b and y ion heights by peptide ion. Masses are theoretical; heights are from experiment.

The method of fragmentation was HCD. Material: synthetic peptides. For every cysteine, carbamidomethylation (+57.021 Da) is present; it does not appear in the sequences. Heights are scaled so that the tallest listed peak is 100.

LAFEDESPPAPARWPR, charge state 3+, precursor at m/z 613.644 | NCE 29
    689.85(100) y12++
    827.90(82) y14++
    754.37(67) y13++
    524.30(46) y9++
    567.81(45) y10++
    632.33(42) y11++
    863.42(31) y15++
    185.13(26) b2
    332.20(7) b3
    475.77(5) y8++
    391.72(2) y6++
    461.24(2) b4
    272.17(2) y2
    175.12(2) y1
    458.25(1) y3
    691.34(1) b13++
    576.27(1) b5
    950.53(1) y8
    782.44(1) y6
    427.24(1) y7++
    1047.58(1) y9
    705.31(1) b6
    832.91(1) b15++

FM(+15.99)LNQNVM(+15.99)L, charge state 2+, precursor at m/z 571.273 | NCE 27
    279.14(100) y2
    863.41(61) b7
    764.34(57) b6
    295.11(34) b2
    650.30(25) b5
    132.10(22) y1
    522.24(15) b4
    378.21(10) y3

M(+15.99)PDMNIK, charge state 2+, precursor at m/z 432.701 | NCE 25
    717.36(100) y6
    147.11(59) y1
    620.31(49) y5
    359.18(49) y6++
    260.20(25) y2
    505.28(22) y4
    374.24(15) y3
    605.21(11) b5
    245.10(10) b2
    491.16(4) b4
    360.12(4) b3

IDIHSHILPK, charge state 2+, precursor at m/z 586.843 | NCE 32
    244.17(100) y2
    816.44(30) b7
    929.52(29) b8
    703.35(21) b6
    472.79(20) y8++
    694.42(19) y6
    416.25(15) y7++
    147.11(14) y1
    530.30(12) y9++
    831.48(12) y7
    357.25(11) y3
    229.12(9) b2
    479.26(7) b4
    408.72(6) b7++
    566.29(6) b5
    607.39(5) y5
    944.57(3) y8
    1059.59(3) y9
    465.26(2) b8++
    513.79(2) b9++
    470.33(2) y4
    352.18(2) b6++
    342.20(1) b3